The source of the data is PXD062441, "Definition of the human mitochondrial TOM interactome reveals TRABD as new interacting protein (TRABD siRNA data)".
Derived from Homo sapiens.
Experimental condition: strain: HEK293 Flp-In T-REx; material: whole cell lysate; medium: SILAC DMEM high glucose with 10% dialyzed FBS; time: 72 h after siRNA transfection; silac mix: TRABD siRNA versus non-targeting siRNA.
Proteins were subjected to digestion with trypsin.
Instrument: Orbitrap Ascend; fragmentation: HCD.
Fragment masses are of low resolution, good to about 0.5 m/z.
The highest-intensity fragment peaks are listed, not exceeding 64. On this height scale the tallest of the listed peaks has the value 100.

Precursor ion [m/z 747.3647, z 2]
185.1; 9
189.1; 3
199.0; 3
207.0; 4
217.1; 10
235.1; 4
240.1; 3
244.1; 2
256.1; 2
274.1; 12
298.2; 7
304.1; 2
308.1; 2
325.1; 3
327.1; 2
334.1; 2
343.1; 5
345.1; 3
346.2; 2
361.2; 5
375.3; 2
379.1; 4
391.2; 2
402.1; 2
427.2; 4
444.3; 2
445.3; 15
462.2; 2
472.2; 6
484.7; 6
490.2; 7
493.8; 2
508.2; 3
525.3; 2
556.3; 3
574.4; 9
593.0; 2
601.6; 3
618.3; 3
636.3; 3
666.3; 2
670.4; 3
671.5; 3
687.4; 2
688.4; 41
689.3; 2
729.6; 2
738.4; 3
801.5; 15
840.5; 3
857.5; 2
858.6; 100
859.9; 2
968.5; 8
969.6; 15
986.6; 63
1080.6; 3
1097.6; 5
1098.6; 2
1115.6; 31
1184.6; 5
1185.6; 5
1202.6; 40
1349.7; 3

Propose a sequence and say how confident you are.
1) GSFSEQGINEFLR(+10.01)	high

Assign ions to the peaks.
185.1  y1
274.1  b3-H2O
298.2  y2
361.2  b4-H2O
379.1  b4
445.3  y3
490.2  b5-H2O
493.8  y8²⁺
508.2  b5
556.3  y4-H2O
574.4  y4
618.3  b6-H2O
636.3  b6
670.4  y5-H2O
671.5  y5-NH3
688.4  y5
689.3  y5 13C
738.4  p-H2O²⁺
801.5  y6
840.5  y7-H2O
858.6  y7
968.5  y8-H2O
969.6  y8-NH3
986.6  y8
1097.6  y9-H2O
1115.6  y9
1184.6  y10-H2O
1202.6  y10
1349.7  y11

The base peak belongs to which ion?
m/z 858.6: y7, the last 7 residues (GINEFLR), charge 1+.

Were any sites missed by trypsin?
Count: 0.

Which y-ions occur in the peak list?
y1, y2, y3, y4, y5, y6, y7, y8, y9, y10 and y11.